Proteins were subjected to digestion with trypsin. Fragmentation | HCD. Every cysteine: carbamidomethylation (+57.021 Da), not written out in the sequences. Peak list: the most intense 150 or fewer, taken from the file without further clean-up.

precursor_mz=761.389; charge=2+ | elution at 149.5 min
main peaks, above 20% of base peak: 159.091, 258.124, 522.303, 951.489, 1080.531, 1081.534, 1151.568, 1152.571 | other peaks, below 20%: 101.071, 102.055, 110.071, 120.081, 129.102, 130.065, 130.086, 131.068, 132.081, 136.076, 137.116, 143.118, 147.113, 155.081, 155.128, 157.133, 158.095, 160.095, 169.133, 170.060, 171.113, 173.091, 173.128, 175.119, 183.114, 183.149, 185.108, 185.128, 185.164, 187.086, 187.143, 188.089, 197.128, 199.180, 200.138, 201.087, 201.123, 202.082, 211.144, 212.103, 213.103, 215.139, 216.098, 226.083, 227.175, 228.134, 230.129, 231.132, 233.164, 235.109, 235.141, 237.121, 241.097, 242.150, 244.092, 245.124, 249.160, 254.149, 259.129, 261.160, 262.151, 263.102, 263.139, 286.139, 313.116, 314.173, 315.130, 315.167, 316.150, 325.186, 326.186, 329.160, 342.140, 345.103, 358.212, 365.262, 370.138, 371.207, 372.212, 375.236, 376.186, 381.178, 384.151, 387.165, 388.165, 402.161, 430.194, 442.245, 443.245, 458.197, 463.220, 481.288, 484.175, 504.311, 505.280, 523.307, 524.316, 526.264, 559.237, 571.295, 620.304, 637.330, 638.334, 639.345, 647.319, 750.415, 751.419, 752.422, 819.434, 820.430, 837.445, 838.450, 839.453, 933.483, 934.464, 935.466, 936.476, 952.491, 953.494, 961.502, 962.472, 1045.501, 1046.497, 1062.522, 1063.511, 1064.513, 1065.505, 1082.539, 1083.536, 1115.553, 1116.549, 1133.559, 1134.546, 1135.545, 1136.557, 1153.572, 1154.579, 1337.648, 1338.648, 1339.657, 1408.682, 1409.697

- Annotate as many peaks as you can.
  175.12 is y(1) +R | 262.15 is y(2) +S | 375.24 is y(3) +I | 522.30 is y(4) +F | 637.33 is y(5) +D | 750.42 is y(6) +I | 837.45 is y(7) +S | 951.49 is y(8) +N | 1080.53 is y(9) +E | 1151.57 is y(10) +A | 1337.65 is y(11) +W | 1408.68 is y(12) +A | 185.13 is b(2) +LA | 371.21 is b(3) +W | 442.25 is b(4) +A | 245.12 is y(2)-NH3 | 358.21 is y(3)-NH3 | 505.28 is y(4)-NH3 | 620.30 is y(5)-NH3 | 819.43 is y(7)-H2O | 933.48 is y(8)-H2O | 934.46 is y(8)-NH3 | 1062.52 is y(9)-H2O | 1063.51 is y(9)-NH3 | 1133.56 is y(10)-H2O | 1134.55 is y(10)-NH3 | 157.13 is a(2) | 173.09 is int AE-CO | 173.13 is int SI-CO | 183.11 is int SI-H2O | 201.09 is int AE | 201.12 is int SI | 202.08 is int NS | 216.10 is int EN-CO | 226.08 is int EN-H2O | 230.13 is int AW-CO | 233.16 is int FI-CO | 235.11 is int DF-CO | 244.09 is int EN | 258.12 is int AW | 261.16 is int FI | 263.10 is int DF | 315.13 is int AEN | 315.17 is int NSI | 316.15 is int SID | 329.16 is int AWA | 376.19 is int IDF | 387.17 is int WAE | 402.16 is int AENS | 430.19 is int NSID | 463.22 is int SIDF | 102.06 is imm. E | 120.08 is imm. F | 159.09 is imm. W | 160.10 is imm. W+i | 231.13 is int AW-CO+i | 259.13 is int AW+i | 372.21 is b(3)+i | 388.17 is int WAE+i | 443.25 is b(4)+i | 523.31 is y(4)+i | 638.33 is y(5)+i | 751.42 is y(6)+i | 752.42 is y(6)+2i | 820.43 is y(7)-H2O+i | 838.45 is y(7)+i | 839.45 is y(7)+2i | 935.47 is y(8)-NH3+i | 936.48 is y(8)-NH3+2i | 952.49 is y(8)+i | 953.49 is y(8)+2i | 1064.51 is y(9)-NH3+i | 1081.53 is y(9)+i | 1082.54 is y(9)+2i | 1083.54 is y(9)+3i | 1135.55 is y(10)-NH3+i | 1136.56 is y(10)-NH3+2i | 1152.57 is y(10)+i | 1153.57 is y(10)+2i | 1154.58 is y(10)+3i | 1338.65 is y(11)+i | 1339.66 is y(11)+2i | 1409.70 is y(12)+i

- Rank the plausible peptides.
  LAWAENSIDFISR (secure)

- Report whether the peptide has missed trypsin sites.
  No, none.